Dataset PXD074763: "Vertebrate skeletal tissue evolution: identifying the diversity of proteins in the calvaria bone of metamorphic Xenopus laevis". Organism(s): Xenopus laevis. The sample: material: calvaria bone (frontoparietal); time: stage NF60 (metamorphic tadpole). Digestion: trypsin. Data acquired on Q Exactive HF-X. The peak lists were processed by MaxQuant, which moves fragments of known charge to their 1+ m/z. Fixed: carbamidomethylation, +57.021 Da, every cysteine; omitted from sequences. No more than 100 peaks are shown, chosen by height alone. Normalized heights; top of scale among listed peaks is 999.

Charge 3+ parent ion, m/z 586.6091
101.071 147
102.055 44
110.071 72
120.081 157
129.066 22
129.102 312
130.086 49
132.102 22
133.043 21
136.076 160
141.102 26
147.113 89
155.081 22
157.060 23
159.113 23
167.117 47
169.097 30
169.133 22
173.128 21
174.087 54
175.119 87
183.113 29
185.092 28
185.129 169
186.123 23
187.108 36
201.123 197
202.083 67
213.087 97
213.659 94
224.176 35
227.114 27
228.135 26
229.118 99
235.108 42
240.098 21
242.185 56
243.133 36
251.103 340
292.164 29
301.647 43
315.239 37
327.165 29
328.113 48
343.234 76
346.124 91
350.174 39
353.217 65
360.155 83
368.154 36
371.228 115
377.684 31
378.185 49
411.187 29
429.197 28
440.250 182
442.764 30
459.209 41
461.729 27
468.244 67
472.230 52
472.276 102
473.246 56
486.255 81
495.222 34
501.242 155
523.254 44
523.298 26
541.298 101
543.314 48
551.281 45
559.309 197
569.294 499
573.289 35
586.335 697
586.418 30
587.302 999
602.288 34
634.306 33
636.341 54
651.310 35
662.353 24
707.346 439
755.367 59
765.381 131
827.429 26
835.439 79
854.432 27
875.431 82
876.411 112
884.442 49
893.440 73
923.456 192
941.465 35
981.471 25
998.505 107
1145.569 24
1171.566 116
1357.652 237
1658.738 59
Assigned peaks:
102.06 Imm-E
120.08 Imm-F
136.08 Imm-Y
175.12 y1
201.12 a2
229.12 b2
328.11 internal DPD
360.16 internal PDF
573.29 y9++
651.31 internal PDFYK
707.35 y6
835.44 y7
981.47 y8-NH3
998.51 y8
1145.57 y9
1357.65 y11
1658.74 y14
Peptide call: VEGDPDFYKPGNTYR (99%)
Mods: none
Precursor error: -0.1 ppm
Cleavages seen: 8 of 14
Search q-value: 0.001
Protein match: Spondin-1 (spon1.S, A0A974CXS1)
Organism: Xenopus laevis
Neutral mass: 1756.805 Da
Residues whose order the peaks leave open: G3-D4, P5-D6, P10-Y14